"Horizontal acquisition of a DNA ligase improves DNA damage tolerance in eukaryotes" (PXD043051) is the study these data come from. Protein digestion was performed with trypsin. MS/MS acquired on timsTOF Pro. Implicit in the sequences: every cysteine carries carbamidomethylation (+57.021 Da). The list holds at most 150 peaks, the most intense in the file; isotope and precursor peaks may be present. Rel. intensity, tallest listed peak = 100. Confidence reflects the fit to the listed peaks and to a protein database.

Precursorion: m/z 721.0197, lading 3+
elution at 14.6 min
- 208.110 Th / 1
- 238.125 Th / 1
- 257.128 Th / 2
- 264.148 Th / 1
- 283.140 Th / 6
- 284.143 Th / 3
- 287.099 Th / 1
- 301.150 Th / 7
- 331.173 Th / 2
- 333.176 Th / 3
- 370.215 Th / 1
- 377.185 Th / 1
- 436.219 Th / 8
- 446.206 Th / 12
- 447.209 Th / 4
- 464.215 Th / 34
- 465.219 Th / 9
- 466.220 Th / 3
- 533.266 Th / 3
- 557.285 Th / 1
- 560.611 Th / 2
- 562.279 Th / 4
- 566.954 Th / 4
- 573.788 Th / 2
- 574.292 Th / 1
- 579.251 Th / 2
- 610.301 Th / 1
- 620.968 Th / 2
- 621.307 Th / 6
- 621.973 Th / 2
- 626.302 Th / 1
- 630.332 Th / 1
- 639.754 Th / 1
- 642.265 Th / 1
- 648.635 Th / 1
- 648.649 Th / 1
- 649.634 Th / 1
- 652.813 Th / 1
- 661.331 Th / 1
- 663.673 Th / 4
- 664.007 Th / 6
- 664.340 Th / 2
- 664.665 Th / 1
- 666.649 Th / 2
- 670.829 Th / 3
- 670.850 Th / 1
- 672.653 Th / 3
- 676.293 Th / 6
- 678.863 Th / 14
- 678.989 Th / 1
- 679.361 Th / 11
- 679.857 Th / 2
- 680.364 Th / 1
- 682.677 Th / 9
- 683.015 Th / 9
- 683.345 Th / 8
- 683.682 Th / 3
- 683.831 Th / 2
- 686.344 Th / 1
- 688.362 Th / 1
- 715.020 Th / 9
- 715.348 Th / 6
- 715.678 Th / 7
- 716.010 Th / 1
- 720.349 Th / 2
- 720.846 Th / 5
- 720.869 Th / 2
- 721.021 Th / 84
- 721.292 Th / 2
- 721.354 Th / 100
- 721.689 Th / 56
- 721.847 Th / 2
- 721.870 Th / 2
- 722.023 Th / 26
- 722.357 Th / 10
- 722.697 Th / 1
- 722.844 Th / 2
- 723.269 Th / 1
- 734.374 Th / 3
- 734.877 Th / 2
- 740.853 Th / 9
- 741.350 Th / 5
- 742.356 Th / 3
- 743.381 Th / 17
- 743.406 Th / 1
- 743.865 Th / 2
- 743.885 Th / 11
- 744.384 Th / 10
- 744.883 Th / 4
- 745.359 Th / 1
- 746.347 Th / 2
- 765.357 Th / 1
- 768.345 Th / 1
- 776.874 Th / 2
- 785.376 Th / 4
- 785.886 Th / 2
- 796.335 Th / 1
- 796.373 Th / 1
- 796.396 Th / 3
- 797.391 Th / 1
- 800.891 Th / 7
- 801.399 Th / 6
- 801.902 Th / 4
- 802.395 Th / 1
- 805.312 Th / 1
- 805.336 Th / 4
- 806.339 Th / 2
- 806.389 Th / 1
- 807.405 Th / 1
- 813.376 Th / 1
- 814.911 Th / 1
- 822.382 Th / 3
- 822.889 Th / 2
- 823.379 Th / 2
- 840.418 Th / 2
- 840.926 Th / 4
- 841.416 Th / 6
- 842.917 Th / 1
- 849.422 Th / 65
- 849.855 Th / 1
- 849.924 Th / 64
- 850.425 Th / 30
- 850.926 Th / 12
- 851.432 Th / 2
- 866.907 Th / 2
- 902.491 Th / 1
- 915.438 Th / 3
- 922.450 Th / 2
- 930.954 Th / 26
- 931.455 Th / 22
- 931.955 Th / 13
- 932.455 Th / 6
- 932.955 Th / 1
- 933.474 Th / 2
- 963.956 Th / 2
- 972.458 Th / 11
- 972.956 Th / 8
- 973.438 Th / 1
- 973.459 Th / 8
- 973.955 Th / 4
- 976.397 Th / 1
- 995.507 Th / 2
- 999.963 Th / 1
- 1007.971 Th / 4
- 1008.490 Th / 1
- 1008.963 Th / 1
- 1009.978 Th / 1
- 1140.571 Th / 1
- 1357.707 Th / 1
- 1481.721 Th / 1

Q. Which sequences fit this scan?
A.
1) DGKYPDEPLGHRPHGATDAK, 0.99

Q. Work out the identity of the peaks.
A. [(333.176, "y3"), (562.279, "y6"), (796.396, "y8"), (573.788, "y11(2+)"), (630.332, "y12(2+)"), (678.863, "y13(2+)"), (743.381, "y14(2+)"), (800.891, "y15(2+)"), (849.422, "y16(2+)"), (930.954, "y17(2+)"), (620.968, "y17(3+)"), (663.673, "y18(3+)"), (682.677, "y19(3+)"), (301.150, "b3"), (464.215, "b4"), (676.293, "b6"), (805.336, "b7"), (972.458, "b18(2+)"), (1007.971, "b19(2+)"), (734.374, "y14-H2O(2+)"), (840.418, "y16-H2O(2+)"), (922.450, "y17-NH3(2+)"), (283.140, "b3-H2O"), (446.206, "b4-H2O"), (722.844, "b13-H2O(2+)"), (436.219, "a4"), (715.020, "parent-H2O(3+)"), (721.021, "parent(3+)"), (579.251, "internal PHGATD"), (284.143, "b3-H2O+i"), (447.209, "b4-H2O+i"), (465.219, "b4+i"), (466.220, "b4+2i"), (574.292, "y11(2+)+i"), (664.007, "y18(3+)+i"), (664.340, "y18(3+)+2i"), (679.361, "y13(2+)+i"), (679.857, "y13(2+)+2i"), (680.364, "y13(2+)+3i"), (683.015, "y19(3+)+i"), (683.345, "y19(3+)+2i"), (683.682, "y19(3+)+3i"), (715.348, "parent-H2O(3+)+i"), (715.678, "parent-H2O(3+)+2i"), (716.010, "parent-H2O(3+)+3i"), (721.354, "parent(3+)+i"), (721.689, "parent(3+)+2i"), (722.023, "parent(3+)+3i"), (734.877, "y14-H2O(2+)+i"), (743.885, "y14(2+)+i"), (744.384, "y14(2+)+2i"), (744.883, "y14(2+)+3i"), (801.399, "y15(2+)+i"), (801.902, "y15(2+)+2i"), (806.339, "b7+i"), (849.924, "y16(2+)+i"), (850.425, "y16(2+)+2i"), (850.926, "y16(2+)+3i"), (931.455, "y17(2+)+i"), (931.955, "y17(2+)+2i"), (932.455, "y17(2+)+3i"), (972.956, "b18(2+)+i"), (973.459, "b18(2+)+2i"), (973.955, "b18(2+)+3i")]